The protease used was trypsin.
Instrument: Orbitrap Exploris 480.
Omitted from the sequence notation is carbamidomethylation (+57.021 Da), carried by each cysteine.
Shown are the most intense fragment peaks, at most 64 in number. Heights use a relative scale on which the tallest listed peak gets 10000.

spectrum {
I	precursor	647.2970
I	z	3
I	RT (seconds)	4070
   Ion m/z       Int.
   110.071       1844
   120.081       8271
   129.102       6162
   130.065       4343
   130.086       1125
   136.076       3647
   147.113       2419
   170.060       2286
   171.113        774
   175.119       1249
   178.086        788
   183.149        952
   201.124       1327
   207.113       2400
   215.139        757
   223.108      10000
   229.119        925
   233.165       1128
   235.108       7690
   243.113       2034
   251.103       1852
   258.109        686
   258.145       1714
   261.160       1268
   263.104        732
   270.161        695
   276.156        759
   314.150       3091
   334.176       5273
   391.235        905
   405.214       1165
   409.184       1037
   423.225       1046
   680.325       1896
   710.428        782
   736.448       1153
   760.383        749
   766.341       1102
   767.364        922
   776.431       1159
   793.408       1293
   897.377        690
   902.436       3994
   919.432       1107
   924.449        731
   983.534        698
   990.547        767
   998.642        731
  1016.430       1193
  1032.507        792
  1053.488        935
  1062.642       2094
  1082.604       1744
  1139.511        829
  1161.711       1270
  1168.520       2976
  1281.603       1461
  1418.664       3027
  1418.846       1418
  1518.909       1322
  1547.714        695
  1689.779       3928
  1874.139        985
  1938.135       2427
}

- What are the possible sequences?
  SYAAEHLDEMIEQFEK
Confidence: 99%

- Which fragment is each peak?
  110.071 is imm(H), 120.081 is imm(F), 129.102 is y1-H2O, 130.086 is y1-NH3, 136.076 is imm(Y), 147.113 is y1, 201.124 is internal-LD-CO, 207.113 is internal-YA-CO, 223.108 is a2, 229.119 is internal-LD, 235.108 is internal-YA, 251.103 is b2, 258.109 is internal-EQ, 258.145 is y2-H2O, 276.156 is y2, 405.214 is y3-H2O, 409.184 is internal-AAEH, 423.225 is y3, 680.325 is y5, 793.408 is y6, 924.449 is y7, 1016.430 is b9, 1053.488 is y8, 1168.520 is y9, 1281.603 is y10, 1418.664 is y11, 1547.714 is y12, 1689.779 is y14

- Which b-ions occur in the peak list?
  b2 and b9.

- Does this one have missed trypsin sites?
  No.

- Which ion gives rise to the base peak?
  The peak at m/z 223.108 belongs to a2, i.e. the first 2 residues (SY), charge 1+, minus CO.

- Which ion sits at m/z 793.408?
  The annotation at m/z 793.408 is y6, which stands for the last 6 residues (IEQFEK), charge 1+.